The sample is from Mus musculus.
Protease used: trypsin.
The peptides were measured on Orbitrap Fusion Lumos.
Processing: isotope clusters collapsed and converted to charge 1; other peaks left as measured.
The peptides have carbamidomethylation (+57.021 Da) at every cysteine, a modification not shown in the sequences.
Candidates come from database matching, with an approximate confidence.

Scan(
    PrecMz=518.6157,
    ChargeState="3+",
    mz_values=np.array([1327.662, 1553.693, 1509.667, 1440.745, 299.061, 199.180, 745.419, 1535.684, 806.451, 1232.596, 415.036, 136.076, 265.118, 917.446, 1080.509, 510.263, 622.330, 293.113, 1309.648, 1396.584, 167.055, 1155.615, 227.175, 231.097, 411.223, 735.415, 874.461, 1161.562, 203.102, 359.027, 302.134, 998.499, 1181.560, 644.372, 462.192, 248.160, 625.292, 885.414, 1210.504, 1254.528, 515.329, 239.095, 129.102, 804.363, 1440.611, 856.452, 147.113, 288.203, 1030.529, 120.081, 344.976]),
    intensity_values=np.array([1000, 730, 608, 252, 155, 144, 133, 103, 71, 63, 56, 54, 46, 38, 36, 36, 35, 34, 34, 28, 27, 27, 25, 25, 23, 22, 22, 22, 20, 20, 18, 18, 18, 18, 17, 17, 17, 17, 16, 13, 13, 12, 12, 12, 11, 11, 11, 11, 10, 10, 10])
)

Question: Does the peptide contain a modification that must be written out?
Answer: No modifications to list.

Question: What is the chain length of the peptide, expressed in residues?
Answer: It contains 13 residues.

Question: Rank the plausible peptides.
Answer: LIGDRPNTYIYTK (99%)

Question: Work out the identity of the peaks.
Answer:
m/z 129.102: y(1)-H2O
m/z 136.076: Y immonium
m/z 147.113: y(1)
m/z 199.180: a(2)
m/z 227.175: b(2)
m/z 248.160: y(2)
m/z 411.223: y(3)
m/z 1030.529: b(9)
m/z 1155.615: y(9)
m/z 1309.648: y(11)-H2O
m/z 1327.662: y(11)
m/z 1440.745: y(12)

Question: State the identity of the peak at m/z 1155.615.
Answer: Identity of m/z 1155.615: y(9) - the last 9 residues (RPNTYIYTK), charge 1+.